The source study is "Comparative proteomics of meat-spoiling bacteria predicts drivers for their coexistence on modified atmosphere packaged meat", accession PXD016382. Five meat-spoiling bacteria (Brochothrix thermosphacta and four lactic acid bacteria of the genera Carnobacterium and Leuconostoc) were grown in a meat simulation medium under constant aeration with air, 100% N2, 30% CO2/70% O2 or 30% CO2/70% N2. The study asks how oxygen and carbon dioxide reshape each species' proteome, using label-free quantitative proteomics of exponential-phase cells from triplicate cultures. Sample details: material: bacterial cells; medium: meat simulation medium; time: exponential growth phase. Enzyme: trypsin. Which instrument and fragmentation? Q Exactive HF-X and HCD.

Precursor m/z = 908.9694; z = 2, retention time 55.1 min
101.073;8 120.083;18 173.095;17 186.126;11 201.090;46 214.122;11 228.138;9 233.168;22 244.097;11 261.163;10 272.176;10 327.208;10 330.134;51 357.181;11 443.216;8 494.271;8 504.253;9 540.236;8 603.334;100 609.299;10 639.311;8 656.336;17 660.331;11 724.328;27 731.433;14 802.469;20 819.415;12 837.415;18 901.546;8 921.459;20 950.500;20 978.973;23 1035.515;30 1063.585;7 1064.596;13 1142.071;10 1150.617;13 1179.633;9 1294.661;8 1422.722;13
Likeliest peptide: FIQDYSILIN(+0.98)DVM(+15.99)TK
Chance of being right: 0.99
Theoretical neutral mass: 1815.8965 Da
Error: +15.3 ppm
Share of listed intensity explained: 38%
Bond coverage: 10 of 14
Organism: Brochothrix thermosphacta
Labelled peaks: 330.134 N(+0.98)DV internal; 724.328 y6; 233.168 a2; 950.500 y8; 837.415 y7; 120.083 Imm-F; 1422.722 b12; 1150.617 y10; 357.181 IQD internal; 660.331 y6-CH4SO; 261.163 b2; 609.299 y5; 504.253 b4; 443.216 IN(+0.98)DV internal; 494.271 y4; 101.073 Imm-Q; 1063.585 y9